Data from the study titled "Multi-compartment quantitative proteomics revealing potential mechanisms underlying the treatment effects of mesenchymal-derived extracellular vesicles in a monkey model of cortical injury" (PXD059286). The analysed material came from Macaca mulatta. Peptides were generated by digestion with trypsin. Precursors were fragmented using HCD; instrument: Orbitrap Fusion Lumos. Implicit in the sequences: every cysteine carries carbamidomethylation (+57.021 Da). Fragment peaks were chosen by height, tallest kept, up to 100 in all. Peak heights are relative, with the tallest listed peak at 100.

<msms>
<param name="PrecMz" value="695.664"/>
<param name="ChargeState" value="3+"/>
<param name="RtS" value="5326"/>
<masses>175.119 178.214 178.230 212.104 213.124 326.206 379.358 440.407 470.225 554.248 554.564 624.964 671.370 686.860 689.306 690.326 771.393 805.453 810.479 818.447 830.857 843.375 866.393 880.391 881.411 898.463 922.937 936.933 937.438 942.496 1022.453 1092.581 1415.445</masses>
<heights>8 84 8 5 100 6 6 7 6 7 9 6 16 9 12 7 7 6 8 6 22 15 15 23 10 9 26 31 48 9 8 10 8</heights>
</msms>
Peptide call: ARTAECPGPAQDASPLVLPP with a calcium ion in place of two protons (+37.947 Da); the site is not settled
Confidence: low, 40%
Alternative assignments: something else [low, 60%]
Precursor neutral mass: 2083.970 Da
Interpreted peaks:
- 213.12: y2
- 326.21: y3
- 689.31: b6
- 843.38: b8
- 830.86: b16 2+
- 880.39: b17 2+
- 936.93: b18 2+
- 937.44: b18 2+ M+1